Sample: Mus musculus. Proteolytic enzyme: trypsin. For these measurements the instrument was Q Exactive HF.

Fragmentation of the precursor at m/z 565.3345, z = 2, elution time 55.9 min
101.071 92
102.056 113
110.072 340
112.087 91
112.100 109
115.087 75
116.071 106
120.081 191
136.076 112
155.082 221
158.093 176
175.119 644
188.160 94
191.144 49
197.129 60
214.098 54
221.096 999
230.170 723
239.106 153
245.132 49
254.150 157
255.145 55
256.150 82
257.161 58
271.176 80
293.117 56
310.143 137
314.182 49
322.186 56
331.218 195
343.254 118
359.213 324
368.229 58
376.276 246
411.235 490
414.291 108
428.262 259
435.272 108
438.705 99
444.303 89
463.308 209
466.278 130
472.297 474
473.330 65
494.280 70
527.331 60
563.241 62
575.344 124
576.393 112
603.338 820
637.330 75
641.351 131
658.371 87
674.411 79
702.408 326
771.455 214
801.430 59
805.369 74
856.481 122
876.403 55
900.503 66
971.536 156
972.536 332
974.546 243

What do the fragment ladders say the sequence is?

A neutral mass of 1128.654 Da follows from the precursor at m/z 565.3345 with charge 2+.

Series: y; read from: C-terminus; start: water plus a proton (19.018):
y1 175.119: +156.101 = R
y(n) 428.262: +253.143 = possibly P + R (order not shown)
y(n) 527.331: +99.069 = V
y(n) 658.371: +131.040 = M
y(n) 771.455: +113.084 = L/I
Spacing between the final y ion and MH+: 358.21 = E with the terminal +229.16

b ladder as read from the N-terminus, with a proton (1.007) as the base:
b1 359.213: +358.206 = E with the terminal +229.16
b2 472.297: +113.084 = L/I
b3 603.338: +131.041 = M
b4 702.408: +99.070 = V
b6 856.481: +154.073 = possibly G + P (order not shown)
From the end of the b ladder to the whole peptide (MH+, less water): 255.17 = possibly R + V (order not shown)

The complement of y 175.119 lies 99.07 from b 856.481: V

Combined: (+229.16)-ELMV[154.073]VR. These steps give only the mass of each gap. Mass does not tell L from I, so L stands for either.

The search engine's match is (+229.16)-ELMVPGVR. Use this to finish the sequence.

154.073: PG, 154.074 by calculation
Whole peptide: calculated 1128.653 Da, measured 1128.654.

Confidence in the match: 99%
Assigned peaks:
immonium E: 102.056
immonium R-NH3: 112.087
PG internal: 155.082
y1-NH3: 158.093
y1: 175.119
VP internal: 197.129
whole tag: 230.170
LM internal: 245.132
VPG internal: 254.150
y2-NH3: 257.161
y3-NH3: 314.182
a1: 331.218
b1: 359.213
y4-NH3: 411.235
y4: 428.262
a2: 444.303
b2: 472.297
y5: 527.331
a3: 575.344
b3: 603.338
y6-NH3: 641.351
y6: 658.371
a4: 674.411
b4: 702.408
y7: 771.455
b6: 856.481